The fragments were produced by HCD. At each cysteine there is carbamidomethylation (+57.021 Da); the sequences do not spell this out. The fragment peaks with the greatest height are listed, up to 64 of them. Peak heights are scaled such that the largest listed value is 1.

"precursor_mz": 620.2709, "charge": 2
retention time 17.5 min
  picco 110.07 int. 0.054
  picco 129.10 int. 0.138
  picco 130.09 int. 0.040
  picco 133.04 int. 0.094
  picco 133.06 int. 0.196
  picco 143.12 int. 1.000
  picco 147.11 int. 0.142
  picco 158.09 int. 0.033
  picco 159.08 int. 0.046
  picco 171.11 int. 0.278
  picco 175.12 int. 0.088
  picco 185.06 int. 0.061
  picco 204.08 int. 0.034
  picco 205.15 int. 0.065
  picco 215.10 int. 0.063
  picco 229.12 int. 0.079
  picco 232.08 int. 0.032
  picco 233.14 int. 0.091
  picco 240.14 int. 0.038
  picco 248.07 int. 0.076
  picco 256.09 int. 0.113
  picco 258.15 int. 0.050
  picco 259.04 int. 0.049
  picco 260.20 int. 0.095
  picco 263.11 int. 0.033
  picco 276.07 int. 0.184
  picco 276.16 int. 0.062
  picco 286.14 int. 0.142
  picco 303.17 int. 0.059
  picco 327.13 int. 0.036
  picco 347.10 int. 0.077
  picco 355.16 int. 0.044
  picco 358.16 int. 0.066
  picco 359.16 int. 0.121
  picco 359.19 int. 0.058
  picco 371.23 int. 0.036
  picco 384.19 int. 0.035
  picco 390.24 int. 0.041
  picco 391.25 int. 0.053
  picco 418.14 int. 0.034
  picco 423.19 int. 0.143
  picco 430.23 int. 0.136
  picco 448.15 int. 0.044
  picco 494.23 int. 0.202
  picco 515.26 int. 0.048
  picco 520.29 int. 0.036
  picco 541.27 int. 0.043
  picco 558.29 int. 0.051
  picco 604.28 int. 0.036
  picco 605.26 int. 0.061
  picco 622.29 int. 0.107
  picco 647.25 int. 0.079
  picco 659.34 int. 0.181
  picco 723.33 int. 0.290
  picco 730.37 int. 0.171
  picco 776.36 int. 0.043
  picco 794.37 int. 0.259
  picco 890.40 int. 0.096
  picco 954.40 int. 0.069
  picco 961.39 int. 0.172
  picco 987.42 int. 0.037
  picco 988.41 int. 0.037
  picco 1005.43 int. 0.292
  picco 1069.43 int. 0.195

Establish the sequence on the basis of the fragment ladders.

Charge 2+ and m/z 620.2709 put the neutral mass of the precursor at 1238.527 Da.

y series from the C-terminal end, starting value H2O + H+ (19.018):
y1 147.11: +128.09 = K
y2 276.16: +129.05 = E
y3 423.19: +147.03 = M(+15.99)
y4 494.23: +71.04 = A
y5 622.29: +128.06 = Q
y6 723.33: +101.04 = T
y7 794.37: +71.04 = A
y8 954.40: +160.03 = C(+57.02)
y9 1069.43: +115.03 = D
From: last y ion; to: whole peptide (MH+); difference: 170.10 = a gap consistent with A + V, or G + L/I

b series | from N-terminus | start H+ (1.007):
b2 171.11: +170.10 = a gap consistent with A + V, or G + L/I
b3 286.14: +115.03 = D

The steps fix (170.10 Da)DCATQAM(ox)EK, where a mass stands for residues that they leave open.

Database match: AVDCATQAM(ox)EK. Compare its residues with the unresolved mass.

- AV: calculated 170.106, observed 170.10
Peptide mass: 1238.527 Da (calculated).

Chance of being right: 99%
Identified fragments: 143.12 (a2+) | 1005.43 (y9-CH4SO+) | 723.33 (y6+) | 171.11 (b2+) | 794.37 (y7+) | 494.23 (y4+) | 1069.43 (y9+) | 276.07 (internal DC) | 659.34 (y6-CH4SO+) | 730.37 (y7-CH4SO+) | 423.19 (y3+) | 286.14 (b3+) | 147.11 (y1+) | 129.10 (y1-H2O+) | 430.23 (y4-CH4SO+) | 622.29 (y5+) | 890.40 (y8-CH4SO+) | 133.04 (Imm-C(cam)) | 347.10 (internal DCA) | 248.07 (internal DC-CO) | 954.40 (y8+) | 215.10 (internal VD) | 276.16 (y2+) | 605.26 (y5-NH3+) | 359.19 (y3-CH4SO+) | 558.29 (y5-CH4SO+) | 258.15 (a3+) | 448.15 (internal DCAT) | 776.36 (y7-H2O+) | 130.09 (y1-NH3+) | 604.28 (y5-H2O+) | 204.08 (internal CA-CO) | 232.08 (internal CA)